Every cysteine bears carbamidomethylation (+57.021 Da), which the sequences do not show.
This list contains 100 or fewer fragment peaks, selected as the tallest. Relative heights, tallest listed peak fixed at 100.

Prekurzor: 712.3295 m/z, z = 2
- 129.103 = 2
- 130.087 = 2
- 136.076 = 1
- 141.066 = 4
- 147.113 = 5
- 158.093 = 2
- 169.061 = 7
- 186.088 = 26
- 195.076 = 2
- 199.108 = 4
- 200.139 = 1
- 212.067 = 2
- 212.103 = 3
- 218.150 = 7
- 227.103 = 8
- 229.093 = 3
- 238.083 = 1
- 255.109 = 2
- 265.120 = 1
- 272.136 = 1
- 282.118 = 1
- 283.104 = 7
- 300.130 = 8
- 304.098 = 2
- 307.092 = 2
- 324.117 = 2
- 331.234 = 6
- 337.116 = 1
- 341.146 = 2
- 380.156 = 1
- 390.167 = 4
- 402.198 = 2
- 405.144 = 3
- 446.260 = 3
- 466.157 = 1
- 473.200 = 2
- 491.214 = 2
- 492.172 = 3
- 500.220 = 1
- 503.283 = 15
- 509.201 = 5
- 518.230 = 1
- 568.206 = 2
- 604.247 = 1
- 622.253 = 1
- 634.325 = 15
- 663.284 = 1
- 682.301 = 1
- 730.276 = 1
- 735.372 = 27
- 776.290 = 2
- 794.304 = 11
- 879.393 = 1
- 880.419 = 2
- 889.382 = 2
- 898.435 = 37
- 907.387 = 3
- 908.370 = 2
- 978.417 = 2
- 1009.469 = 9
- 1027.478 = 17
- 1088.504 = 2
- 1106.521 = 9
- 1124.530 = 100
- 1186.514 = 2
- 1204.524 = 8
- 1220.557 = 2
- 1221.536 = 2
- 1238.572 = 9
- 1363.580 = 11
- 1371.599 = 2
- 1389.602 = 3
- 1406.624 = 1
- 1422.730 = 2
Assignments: 1124.530 [y10+], 898.435 [y8+], 735.372 [y7+], 186.088 [b2+], 1027.478 [y9+], 634.325 [y6+], 503.283 [y5+], 1238.572 [y11+], 1009.469 [y9-H2O+], 1106.521 [y10-H2O+], 300.130 [b3+], 227.103 [int. PE], 169.061 [b2-NH3+], 283.104 [b3-NH3+], 218.150 [y2+], 331.234 [y3+], 147.113 [y1+], 509.201 [b5-NH3+], 390.167 [int. PEY], 199.108 [int. PE-CO], 229.093 [int. NN], 405.144 [int. TMGD], 212.103 [int. NP], 446.260 [y4+], 491.214 [int. PEYT], 158.093 [a2+], 129.103 [y1-H2O+], 880.419 [y8-H2O+], 341.146 [int. NPE], 130.087 [y1-NH3+], 1220.557 [y11-H2O+], 304.098 [int. MGD], 1221.536 [y11-NH3+], 380.156 [b4-NH3+], 200.139 [y2-H2O+], 272.136 [a3+], 622.253 [int. PEYTM], 136.076 [immonium Y], 282.118 [b3-H2O+], 265.120 [int. YT]
Top candidate: ANNPEYTMGDIAK (99%)
Mods: none
Chemical formula: C60H94N16O22S
Precursor mass error: -0.3 ppm
Explained intensity: 81%
Precursor neutral mass: 1422.644 Da

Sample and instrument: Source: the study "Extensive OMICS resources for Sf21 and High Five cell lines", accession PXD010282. Species in the dataset: Spodoptera frugiperda and Trichoplusia ni. Sample conditions: strain: High Five; material: cells; extract: tryptic peptides, high pH reversed-phase prefractionated; method: MaxQuant Andromeda peak list, HCD FTMS. Cleaved with trypsin. Fragment peaks have been charge-reduced to 1+ wherever their charge could be determined.